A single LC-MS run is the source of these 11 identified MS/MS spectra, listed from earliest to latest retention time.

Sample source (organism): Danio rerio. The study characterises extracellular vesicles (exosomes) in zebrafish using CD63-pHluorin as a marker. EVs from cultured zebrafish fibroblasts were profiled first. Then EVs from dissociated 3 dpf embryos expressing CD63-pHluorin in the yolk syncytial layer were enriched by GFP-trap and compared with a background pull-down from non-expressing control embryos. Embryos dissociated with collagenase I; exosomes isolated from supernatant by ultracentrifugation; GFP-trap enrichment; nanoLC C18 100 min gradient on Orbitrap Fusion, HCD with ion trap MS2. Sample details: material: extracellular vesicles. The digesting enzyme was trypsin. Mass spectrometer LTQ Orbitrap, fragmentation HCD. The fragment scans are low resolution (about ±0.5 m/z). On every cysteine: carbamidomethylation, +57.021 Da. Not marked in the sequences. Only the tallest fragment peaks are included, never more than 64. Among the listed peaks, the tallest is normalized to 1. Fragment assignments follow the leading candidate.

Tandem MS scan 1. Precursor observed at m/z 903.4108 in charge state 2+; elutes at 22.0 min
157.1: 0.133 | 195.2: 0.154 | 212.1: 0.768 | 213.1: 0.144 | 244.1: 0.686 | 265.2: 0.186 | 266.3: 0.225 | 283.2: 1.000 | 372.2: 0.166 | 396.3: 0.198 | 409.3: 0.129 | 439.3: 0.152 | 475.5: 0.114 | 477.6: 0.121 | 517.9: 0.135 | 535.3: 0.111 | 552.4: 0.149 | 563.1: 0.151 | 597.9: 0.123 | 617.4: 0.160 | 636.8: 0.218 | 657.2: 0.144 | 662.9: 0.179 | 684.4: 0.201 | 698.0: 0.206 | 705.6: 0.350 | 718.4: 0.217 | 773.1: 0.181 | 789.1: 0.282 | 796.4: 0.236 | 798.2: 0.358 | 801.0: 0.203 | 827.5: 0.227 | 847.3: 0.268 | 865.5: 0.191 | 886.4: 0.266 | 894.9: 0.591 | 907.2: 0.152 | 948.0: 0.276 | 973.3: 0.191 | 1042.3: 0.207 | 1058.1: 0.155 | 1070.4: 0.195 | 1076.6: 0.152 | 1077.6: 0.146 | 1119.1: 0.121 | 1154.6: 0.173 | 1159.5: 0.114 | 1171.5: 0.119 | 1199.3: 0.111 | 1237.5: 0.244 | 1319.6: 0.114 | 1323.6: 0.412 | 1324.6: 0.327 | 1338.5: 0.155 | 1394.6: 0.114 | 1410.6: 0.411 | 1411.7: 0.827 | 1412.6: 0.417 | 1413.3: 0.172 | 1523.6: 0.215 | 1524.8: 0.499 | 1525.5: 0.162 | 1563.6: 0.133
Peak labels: [(244.1, "y2"), (372.2, "y3"), (718.4, "y6"), (1076.6, "y10"), (1323.6, "y12"), (1410.6, "y13"), (705.6, "y13²⁺"), (1523.6, "y14"), (798.2, "y15²⁺"), (212.1, "b2"), (283.2, "b3"), (396.3, "b4"), (789.1, "y15-H2O²⁺"), (195.2, "b2-NH3"), (265.2, "b3-H2O"), (552.4, "b6-H2O"), (1070.4, "b11-H2O"), (1324.6, "y12 isotope")]
Best candidate: NPALSSCEATGCGEKPK
Assignment confidence: 99%
Modified residues: only the fixed ones | Elemental formula: C72H120N22O28S2 | Calculated mass: 1804.8084 Da | Matched intensity: 40% | Bonds covered: 8 of 16 | From protein: Sarcalumenin (srl, A0AUR2) | Observed mass: 1804.807 Da | Stretches of unproven order: N1-P2, S6-C7, E8-G11, C12-E14, P16-K17

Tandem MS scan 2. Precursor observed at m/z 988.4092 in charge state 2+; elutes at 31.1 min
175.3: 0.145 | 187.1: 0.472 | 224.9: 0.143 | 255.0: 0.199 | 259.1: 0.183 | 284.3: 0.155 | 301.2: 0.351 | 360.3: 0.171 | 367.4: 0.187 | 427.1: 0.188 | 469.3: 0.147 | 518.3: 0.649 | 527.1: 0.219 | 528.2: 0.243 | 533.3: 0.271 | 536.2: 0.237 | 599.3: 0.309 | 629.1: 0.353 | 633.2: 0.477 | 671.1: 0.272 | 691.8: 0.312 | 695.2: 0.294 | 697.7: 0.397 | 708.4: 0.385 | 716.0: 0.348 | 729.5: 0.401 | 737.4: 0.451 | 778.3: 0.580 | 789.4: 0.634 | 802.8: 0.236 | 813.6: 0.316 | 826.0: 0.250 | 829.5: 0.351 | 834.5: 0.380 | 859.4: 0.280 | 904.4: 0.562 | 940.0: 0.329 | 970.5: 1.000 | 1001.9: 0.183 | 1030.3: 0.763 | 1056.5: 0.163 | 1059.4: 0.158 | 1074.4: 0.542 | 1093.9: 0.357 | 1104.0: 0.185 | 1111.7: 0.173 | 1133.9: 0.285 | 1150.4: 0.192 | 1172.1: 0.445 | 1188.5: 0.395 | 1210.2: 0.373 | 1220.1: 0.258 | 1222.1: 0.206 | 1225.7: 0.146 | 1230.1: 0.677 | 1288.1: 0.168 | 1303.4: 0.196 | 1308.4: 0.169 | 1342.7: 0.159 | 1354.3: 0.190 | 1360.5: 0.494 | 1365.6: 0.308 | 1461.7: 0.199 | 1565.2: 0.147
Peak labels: [(518.3, "y5"), (633.2, "y6"), (789.4, "y8"), (904.4, "y9"), (1074.4, "y11"), (1188.5, "y12"), (1303.4, "y13"), (1360.5, "y14"), (187.1, "b2"), (301.2, "b3"), (1056.5, "y11-H2O"), (1342.7, "y14-H2O"), (469.3, "b5-H2O"), (599.3, "b6-NH3")]
Best candidate: GENGEEGDNGLDGVDGEQGK
Assignment confidence: 99%
Modified residues: none | Elemental formula: C76H118N24O38 | Calculated mass: 1974.8039 Da | Matched intensity: 27% | Bonds covered: 10 of 19 | From protein: Collagen alpha-6(VI) chain (col6a4a, A0AB32TBZ3) | Observed mass: 1974.804 Da | Stretches of unproven order: G1-E2, G4-E6, G10-L11, G13-V14, G16-K20

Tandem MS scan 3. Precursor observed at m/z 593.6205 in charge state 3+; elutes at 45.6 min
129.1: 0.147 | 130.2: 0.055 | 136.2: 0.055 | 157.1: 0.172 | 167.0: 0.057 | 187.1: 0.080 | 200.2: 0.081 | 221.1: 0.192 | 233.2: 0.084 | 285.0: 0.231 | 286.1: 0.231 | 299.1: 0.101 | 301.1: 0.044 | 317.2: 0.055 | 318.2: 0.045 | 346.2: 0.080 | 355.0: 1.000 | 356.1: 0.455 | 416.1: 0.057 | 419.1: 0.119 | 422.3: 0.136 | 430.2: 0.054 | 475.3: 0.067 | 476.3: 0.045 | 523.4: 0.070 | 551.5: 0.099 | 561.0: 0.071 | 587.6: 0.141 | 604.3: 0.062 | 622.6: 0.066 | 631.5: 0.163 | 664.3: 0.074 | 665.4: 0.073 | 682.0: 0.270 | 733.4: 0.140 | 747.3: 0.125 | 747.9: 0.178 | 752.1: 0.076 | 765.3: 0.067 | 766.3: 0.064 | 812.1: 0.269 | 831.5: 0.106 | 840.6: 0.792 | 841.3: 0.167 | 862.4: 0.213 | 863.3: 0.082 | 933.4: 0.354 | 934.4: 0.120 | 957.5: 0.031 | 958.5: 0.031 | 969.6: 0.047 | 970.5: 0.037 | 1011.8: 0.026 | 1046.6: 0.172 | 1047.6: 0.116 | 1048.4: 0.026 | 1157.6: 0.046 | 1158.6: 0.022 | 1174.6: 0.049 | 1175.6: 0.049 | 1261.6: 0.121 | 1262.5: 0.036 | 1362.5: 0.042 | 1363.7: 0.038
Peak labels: [(346.2, "y3"), (475.3, "y4"), (604.3, "y5"), (733.4, "y6"), (862.4, "y7"), (933.4, "y8"), (1174.6, "y10"), (1261.6, "y11"), (631.5, "y11²⁺"), (1362.5, "y12"), (682.0, "y12²⁺"), (747.3, "y13²⁺"), (812.1, "y14²⁺"), (840.6, "y15²⁺"), (157.1, "b2"), (286.1, "b3"), (1175.6, "b11"), (831.5, "y15-H2O²⁺"), (129.1, "a2 or y1-H2O"), (200.2, "y2-H2O or b4-H2O²⁺"), (1046.6, "y9 or b10"), (863.3, "y7 isotope"), (934.4, "y8 isotope"), (1262.5, "y11 isotope"), (1363.7, "y12 isotope")]
Best candidate: VGEMTSQLAEEEEKAK
Assignment confidence: 99%
Modified residues: none | Elemental formula: C73H123N19O30S | Calculated mass: 1777.8404 Da | Matched intensity: 48% | Bonds covered: 12 of 15 | From protein: Myosin-10 isoform X1 (myh10, A0A8M3BA62) | Observed mass: 1777.840 Da | Stretches of unproven order: Q7-L8, K14-K16

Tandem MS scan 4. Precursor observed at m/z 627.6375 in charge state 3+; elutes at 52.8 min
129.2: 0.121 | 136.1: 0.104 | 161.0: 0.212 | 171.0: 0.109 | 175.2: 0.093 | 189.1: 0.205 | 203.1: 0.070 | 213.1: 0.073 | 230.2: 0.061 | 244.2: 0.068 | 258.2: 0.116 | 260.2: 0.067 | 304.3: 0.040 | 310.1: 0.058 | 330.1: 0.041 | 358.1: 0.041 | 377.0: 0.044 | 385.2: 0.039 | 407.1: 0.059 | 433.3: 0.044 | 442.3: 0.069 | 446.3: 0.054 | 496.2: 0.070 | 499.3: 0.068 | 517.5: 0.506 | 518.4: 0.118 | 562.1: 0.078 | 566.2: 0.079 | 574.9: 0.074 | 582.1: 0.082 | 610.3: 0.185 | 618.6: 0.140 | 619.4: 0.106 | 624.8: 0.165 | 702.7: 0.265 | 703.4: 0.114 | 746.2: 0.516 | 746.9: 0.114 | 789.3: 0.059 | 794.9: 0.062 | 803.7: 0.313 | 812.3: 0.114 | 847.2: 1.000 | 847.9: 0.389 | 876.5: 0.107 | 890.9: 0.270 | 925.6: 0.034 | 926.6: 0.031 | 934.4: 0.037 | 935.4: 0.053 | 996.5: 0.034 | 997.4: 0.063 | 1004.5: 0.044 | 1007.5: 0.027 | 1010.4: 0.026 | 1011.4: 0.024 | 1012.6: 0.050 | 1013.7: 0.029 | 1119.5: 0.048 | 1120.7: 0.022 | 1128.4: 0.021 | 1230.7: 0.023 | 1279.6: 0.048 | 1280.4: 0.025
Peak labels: [(175.2, "y1"), (304.3, "y2"), (566.2, "y4"), (934.4, "y7"), (517.5, "y8²⁺"), (574.9, "y9²⁺"), (702.7, "y12²⁺"), (746.2, "y13²⁺"), (803.7, "y14²⁺"), (847.2, "y15²⁺"), (890.9, "y16²⁺"), (189.1, "b2"), (789.3, "b15²⁺"), (171.0, "b2-H2O"), (258.2, "b3-H2O"), (358.1, "b8-H2O²⁺"), (161.0, "a2"), (136.1, "imm Y")]
Best candidate: TSSDSGVVDVRPDVYER
Assignment confidence: 99%
Modified residues: none | Elemental formula: C78H125N23O31 | Calculated mass: 1879.8912 Da | Matched intensity: 54% | Bonds covered: 11 of 16 | From protein: Dyslexia-associated protein KIAA0319-like protein homolog isoform X1 (kiaa0319l, A0AB32TA74) | Observed mass: 1879.891 Da | Stretches of unproven order: G6-V8, R11-D13, V14-Y15

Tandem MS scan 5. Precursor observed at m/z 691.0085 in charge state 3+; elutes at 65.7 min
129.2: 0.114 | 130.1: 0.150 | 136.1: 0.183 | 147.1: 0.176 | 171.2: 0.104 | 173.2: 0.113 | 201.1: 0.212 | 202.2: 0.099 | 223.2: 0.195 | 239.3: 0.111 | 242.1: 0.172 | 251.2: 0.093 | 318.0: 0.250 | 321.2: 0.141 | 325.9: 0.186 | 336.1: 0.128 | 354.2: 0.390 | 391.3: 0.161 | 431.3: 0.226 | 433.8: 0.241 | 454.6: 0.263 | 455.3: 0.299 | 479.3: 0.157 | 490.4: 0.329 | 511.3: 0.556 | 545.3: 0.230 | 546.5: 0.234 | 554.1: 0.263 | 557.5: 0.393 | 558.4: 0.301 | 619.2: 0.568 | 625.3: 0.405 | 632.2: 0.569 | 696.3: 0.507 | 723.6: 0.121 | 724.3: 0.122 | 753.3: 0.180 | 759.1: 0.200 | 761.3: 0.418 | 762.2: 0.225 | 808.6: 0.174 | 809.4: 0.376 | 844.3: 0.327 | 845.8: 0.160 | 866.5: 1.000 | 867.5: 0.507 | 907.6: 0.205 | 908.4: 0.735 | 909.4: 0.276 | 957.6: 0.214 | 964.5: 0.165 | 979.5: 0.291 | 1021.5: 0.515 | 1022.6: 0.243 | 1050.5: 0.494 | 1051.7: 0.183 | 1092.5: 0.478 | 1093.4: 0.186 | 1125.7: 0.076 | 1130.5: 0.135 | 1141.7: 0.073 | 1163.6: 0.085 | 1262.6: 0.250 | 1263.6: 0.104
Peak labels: [(147.1, "y1"), (321.2, "y3"), (545.3, "y5"), (761.3, "y7"), (908.4, "y8"), (1021.5, "y9"), (511.3, "y9²⁺"), (1092.5, "y10"), (1262.6, "y12"), (724.3, "y14²⁺"), (619.2, "y18³⁺"), (354.2, "b3"), (455.3, "b4"), (554.1, "b5"), (625.3, "b6"), (696.3, "b7"), (866.5, "b9"), (433.8, "b9²⁺"), (979.5, "b10"), (490.4, "b10²⁺"), (1050.5, "b11"), (1163.6, "b12"), (130.1, "y1-NH3"), (336.1, "b3-H2O"), (632.2, "y6 or y12²⁺"), (809.4, "b8 or y16²⁺"), (762.2, "y7 isotope"), (867.5, "b9 isotope"), (909.4, "y8 isotope"), (1022.6, "y9 isotope"), (1051.7, "b11 isotope"), (1093.4, "y10 isotope"), (1263.6, "y12 isotope")]
Best candidate: SEHTVAAIGLALM[+15.9949]ESSHSSK
Assignment confidence: 99%
Modified residues: oxidation on M13 | Elemental formula: C86H143N25O32S | Calculated mass: 2070.0052 Da | Matched intensity: 67% | Bonds covered: 15 of 19 | From protein: Fatty-acid amide hydrolase 2-B (faah2b, Q05AM4) | Observed mass: 2070.004 Da | Stretches of unproven order: S1-E2, E14-S15, S16-H17

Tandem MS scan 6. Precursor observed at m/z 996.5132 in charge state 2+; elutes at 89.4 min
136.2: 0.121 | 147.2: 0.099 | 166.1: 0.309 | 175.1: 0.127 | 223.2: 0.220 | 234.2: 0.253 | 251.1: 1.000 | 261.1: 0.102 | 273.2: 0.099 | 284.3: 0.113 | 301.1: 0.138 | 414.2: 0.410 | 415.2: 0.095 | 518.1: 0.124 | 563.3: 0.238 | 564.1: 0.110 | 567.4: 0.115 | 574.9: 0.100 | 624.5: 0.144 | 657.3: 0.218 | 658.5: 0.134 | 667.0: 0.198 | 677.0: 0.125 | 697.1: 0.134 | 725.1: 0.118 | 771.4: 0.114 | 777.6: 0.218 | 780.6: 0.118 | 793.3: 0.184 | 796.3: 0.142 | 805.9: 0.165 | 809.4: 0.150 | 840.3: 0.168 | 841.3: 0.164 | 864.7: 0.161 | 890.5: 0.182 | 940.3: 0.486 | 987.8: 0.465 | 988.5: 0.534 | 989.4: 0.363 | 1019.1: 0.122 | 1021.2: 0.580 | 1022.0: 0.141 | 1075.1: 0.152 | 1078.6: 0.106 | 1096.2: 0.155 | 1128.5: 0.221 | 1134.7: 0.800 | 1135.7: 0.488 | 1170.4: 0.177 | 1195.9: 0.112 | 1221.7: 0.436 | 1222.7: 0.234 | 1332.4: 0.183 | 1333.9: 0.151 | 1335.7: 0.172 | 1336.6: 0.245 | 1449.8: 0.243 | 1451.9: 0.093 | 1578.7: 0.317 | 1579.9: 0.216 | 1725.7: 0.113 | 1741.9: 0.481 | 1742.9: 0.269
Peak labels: [(175.1, "y1"), (563.3, "y5"), (777.6, "y7"), (890.5, "y8"), (1134.7, "y10"), (1221.7, "y11"), (1335.7, "y12"), (1449.8, "y13"), (1578.7, "y14"), (1741.9, "y15"), (940.3, "y16²⁺"), (251.1, "b2"), (414.2, "b3"), (657.3, "b5"), (771.4, "b6"), (840.3, "b7-H2O"), (223.2, "a2"), (987.8, "precursor-H2O²⁺"), (136.2, "imm Y"), (415.2, "b3 isotope"), (564.1, "y5 isotope"), (1135.7, "y10 isotope"), (1222.7, "y11 isotope"), (1579.9, "y14 isotope"), (1742.9, "y15 isotope")]
Best candidate: IHYENNSPFLTISSITR
Assignment confidence: 99%
Modified residues: none | Elemental formula: C89H138N24O28 | Calculated mass: 1991.0112 Da | Matched intensity: 53% | Bonds covered: 11 of 16 | From protein: Dolichyl-diphosphooligosaccharide--protein glycosyltransferase subunit 1 (rpn1, Q8AYB9) | Observed mass: 1991.012 Da | Stretches of unproven order: P8-F9, T11-I12, S13-T16

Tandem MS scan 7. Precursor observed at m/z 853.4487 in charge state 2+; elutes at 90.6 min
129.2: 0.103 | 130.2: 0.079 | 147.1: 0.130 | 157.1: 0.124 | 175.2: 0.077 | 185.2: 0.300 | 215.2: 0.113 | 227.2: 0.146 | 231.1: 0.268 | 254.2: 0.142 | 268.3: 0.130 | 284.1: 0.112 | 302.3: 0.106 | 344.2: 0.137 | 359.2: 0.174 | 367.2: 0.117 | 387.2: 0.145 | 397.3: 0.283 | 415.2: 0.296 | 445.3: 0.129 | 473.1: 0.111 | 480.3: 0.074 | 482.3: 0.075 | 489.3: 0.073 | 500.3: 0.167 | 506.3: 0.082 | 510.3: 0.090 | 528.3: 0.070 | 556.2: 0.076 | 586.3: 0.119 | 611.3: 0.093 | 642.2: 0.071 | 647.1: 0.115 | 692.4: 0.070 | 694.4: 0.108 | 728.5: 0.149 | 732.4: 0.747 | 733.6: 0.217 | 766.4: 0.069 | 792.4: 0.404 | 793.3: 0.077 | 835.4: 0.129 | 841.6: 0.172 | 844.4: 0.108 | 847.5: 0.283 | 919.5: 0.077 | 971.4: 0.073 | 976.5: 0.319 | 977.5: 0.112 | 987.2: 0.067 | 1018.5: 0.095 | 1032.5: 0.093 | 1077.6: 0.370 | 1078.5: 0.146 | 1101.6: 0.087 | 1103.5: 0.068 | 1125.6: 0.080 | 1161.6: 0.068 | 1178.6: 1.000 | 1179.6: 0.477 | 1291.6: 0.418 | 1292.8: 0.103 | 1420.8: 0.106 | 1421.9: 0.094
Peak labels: [(147.1, "y1"), (359.2, "y3"), (506.3, "y4"), (732.4, "y6"), (847.5, "y7"), (976.5, "y8"), (1077.6, "y9"), (1178.6, "y10"), (1291.6, "y11"), (1420.8, "y12"), (185.2, "b2"), (415.2, "b4"), (528.3, "b5"), (129.2, "y1-H2O"), (489.3, "y4-NH3"), (1161.6, "y10-NH3"), (268.3, "b3-H2O"), (397.3, "b4-H2O"), (510.3, "b5-H2O"), (611.3, "b6-H2O"), (157.1, "a2"), (387.2, "a4"), (500.3, "a5"), (844.4, "precursor-H2O²⁺"), (733.6, "y6 isotope"), (977.5, "y8 isotope"), (1078.5, "y9 isotope"), (1179.6, "y10 isotope"), (1292.8, "y11 isotope"), (1421.9, "y12 isotope")]
Best candidate: LATEITTEDPEFVLK
Assignment confidence: 99%
Modified residues: none | Elemental formula: C77H124N16O27 | Calculated mass: 1704.8822 Da | Matched intensity: 64% | Bonds covered: 11 of 14 | From protein: Telomerase protein component 1 (tep1, A0A8M3AXG0) | Observed mass: 1704.883 Da | Stretches of unproven order: L1-A2, P10-E11, V13-L14

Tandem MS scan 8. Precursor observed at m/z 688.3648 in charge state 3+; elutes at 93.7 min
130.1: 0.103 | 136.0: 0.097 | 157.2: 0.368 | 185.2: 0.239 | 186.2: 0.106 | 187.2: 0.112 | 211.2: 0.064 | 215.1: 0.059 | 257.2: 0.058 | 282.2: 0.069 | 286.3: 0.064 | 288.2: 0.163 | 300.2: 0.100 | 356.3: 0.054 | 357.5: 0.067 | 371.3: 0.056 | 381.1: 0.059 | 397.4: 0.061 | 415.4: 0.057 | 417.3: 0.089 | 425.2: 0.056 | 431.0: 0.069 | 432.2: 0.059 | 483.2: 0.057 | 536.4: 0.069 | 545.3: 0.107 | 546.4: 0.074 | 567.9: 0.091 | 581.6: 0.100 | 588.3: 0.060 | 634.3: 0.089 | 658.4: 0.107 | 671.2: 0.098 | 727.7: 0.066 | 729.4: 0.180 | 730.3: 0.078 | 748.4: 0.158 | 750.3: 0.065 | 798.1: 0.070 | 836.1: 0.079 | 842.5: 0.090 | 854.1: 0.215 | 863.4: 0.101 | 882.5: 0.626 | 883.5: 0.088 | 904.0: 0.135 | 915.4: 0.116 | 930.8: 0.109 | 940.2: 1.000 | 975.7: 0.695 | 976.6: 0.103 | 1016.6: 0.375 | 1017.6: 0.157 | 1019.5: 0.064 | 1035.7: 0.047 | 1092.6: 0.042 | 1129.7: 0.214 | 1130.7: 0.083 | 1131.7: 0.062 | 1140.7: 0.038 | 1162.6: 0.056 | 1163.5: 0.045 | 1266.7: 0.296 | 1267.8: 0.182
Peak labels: [(288.2, "y2"), (417.3, "y3"), (545.3, "y4"), (658.4, "y5"), (729.4, "y6"), (842.5, "y7"), (1016.6, "y9"), (1129.7, "y10"), (1266.7, "y11"), (634.3, "y11²⁺"), (748.4, "y13²⁺"), (854.1, "y15²⁺"), (882.5, "y16²⁺"), (940.2, "y17²⁺"), (975.7, "y18²⁺"), (185.2, "b2"), (300.2, "b3"), (567.9, "b11²⁺"), (282.2, "b3-H2O"), (157.2, "a2 or y1-H2O"), (730.3, "y6 isotope"), (1017.6, "y9 isotope"), (1130.7, "y10 isotope"), (1267.8, "y11 isotope")]
Best candidate: IADGPDEVHLSSIALQELR
Assignment confidence: 99%
Modified residues: none | Elemental formula: C89H147N25O31 | Calculated mass: 2062.0695 Da | Matched intensity: 66% | Bonds covered: 15 of 18 | From protein: Acyl-CoA dehydrogenase family member 11 (acad11, Q7ZVN9) | Observed mass: 2062.073 Da | Stretches of unproven order: P5-D6, E7-V8, L18-R19

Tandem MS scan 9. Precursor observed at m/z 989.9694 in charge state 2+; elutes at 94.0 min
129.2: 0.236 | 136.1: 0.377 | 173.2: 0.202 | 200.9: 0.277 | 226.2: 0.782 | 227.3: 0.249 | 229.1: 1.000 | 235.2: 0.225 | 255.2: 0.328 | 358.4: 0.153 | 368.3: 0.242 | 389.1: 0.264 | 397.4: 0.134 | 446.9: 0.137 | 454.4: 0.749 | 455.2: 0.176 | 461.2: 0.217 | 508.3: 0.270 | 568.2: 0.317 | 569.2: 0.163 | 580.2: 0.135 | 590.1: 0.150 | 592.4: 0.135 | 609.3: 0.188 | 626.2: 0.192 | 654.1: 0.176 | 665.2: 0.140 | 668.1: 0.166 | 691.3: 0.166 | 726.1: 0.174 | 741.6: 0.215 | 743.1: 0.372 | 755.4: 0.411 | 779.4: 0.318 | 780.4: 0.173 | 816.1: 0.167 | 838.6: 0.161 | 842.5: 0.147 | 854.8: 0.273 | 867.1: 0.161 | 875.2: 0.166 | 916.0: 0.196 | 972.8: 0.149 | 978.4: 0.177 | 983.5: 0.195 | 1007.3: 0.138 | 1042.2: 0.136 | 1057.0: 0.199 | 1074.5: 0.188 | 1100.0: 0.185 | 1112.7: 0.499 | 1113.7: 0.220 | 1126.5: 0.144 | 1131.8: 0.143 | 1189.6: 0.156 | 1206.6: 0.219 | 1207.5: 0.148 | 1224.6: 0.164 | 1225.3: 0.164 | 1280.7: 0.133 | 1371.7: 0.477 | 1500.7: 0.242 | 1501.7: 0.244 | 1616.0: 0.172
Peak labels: [(229.1, "y2"), (454.4, "y4"), (755.4, "y7"), (854.8, "y8"), (983.5, "y9"), (1112.7, "y10"), (1371.7, "y12"), (1500.7, "y13"), (1616.0, "y14"), (200.9, "b2"), (1224.6, "b10"), (461.2, "b4-H2O"), (590.1, "b5-H2O"), (978.4, "b8-H2O"), (1206.6, "b10-H2O"), (173.2, "a2"), (580.2, "a5"), (867.1, "b7 or b15-H2O²⁺"), (136.1, "imm Y"), (455.2, "y4 isotope"), (1113.7, "y10 isotope"), (1207.5, "b10-H2O isotope"), (1501.7, "y13 isotope")]
Best candidate: EAYDECVEEVTSLPKPI
Assignment confidence: 99%
Modified residues: only the fixed ones | Elemental formula: C86H135N19O32S | Calculated mass: 1977.9241 Da | Matched intensity: 45% | Bonds covered: 10 of 16 | From protein: H/ACA ribonucleoprotein complex subunit 2-like protein (nhp2, Q6PBV6) | Observed mass: 1977.924 Da | Stretches of unproven order: E1-A2, C6-V7, T11-L13, P14-K15, P16-I17

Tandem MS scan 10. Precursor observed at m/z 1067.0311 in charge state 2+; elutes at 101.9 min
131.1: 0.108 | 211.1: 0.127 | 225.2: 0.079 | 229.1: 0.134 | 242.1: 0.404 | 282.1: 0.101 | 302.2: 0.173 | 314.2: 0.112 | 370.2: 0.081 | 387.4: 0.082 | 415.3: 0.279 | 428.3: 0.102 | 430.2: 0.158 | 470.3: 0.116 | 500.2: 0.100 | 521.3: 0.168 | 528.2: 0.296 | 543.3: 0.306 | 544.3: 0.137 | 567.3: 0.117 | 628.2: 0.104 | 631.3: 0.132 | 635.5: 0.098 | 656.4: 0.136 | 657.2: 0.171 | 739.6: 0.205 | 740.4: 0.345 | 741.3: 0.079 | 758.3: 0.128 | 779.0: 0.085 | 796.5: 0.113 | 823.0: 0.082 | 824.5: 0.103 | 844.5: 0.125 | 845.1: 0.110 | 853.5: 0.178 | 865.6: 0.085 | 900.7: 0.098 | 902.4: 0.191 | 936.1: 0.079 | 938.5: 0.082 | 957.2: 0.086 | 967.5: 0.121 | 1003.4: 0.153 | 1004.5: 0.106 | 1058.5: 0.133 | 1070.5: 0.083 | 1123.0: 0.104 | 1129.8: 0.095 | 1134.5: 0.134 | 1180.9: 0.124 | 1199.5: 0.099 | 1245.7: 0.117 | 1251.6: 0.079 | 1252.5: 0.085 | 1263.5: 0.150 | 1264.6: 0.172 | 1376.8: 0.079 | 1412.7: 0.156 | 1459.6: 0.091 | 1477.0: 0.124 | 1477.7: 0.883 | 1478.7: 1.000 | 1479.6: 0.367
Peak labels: [(521.3, "y5"), (1251.6, "y11"), (1477.7, "y13"), (739.6, "y13²⁺"), (853.5, "y15²⁺"), (242.1, "b2"), (428.3, "b3"), (543.3, "b4"), (656.4, "b5"), (225.2, "b2-NH3"), (544.3, "b4 isotope"), (1478.7, "y13 isotope")]
Best candidate: LQWDIPEECQTVISSSLK
Assignment confidence: 90%
Modified residues: only the fixed ones | Elemental formula: C93H149N23O32S | Calculated mass: 2132.0460 Da | Matched intensity: 35% | Bonds covered: 6 of 17 | From protein: carnitine O-palmitoyltransferase (cpt1ab, A0A8M9PEG9) | Observed mass: 2132.048 Da | Stretches of unproven order: L1-Q2, P6-E7, E8-I13, S14-K18

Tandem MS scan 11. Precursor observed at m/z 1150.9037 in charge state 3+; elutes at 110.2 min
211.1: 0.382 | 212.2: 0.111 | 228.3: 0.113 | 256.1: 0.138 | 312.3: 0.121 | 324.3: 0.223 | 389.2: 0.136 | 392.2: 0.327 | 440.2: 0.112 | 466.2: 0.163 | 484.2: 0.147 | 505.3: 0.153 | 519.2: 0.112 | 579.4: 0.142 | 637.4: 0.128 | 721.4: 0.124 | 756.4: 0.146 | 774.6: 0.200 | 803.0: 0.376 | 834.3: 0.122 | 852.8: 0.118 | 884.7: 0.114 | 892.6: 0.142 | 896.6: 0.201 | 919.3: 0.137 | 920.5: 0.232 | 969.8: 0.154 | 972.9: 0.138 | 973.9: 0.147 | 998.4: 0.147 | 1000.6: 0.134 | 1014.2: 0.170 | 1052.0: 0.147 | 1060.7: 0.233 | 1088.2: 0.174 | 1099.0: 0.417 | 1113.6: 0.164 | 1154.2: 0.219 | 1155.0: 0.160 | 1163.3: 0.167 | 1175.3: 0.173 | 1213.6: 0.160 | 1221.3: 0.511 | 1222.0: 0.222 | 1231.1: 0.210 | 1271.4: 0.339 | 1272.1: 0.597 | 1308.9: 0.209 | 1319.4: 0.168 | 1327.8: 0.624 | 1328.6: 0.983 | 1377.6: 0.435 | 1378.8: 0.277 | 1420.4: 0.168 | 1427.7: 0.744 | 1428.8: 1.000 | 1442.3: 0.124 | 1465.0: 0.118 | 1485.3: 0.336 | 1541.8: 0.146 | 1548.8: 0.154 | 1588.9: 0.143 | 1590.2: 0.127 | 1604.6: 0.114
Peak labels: [(392.2, "y4"), (505.3, "y5"), (998.4, "y9"), (1113.6, "y10"), (774.6, "y14²⁺"), (1604.6, "y15"), (803.0, "y15²⁺"), (852.8, "y16²⁺"), (1163.3, "y22²⁺"), (1271.4, "y24²⁺"), (1327.8, "y25²⁺"), (1377.6, "y26²⁺"), (1427.7, "y27²⁺"), (484.2, "b5"), (1154.2, "y22-H2O²⁺"), (256.1, "b3-H2O"), (466.2, "b5-H2O"), (579.4, "b6-H2O"), (892.6, "b9-H2O")]
Best candidate: ATTPLITVLTDENGAYSVGPLHSDSQYDISASK
Assignment confidence: 90%
Modified residues: none | Elemental formula: C150H236N38O55 | Calculated mass: 3449.6838 Da | Matched intensity: 32% | Bonds covered: 13 of 32 | From protein: BOS complex subunit NOMO1 (nomo, X1WEJ6) | Observed mass: 3449.689 Da | Stretches of unproven order: A1-L5, T10-D11, E12-S17, P20-S23, S25-D28, S30-K33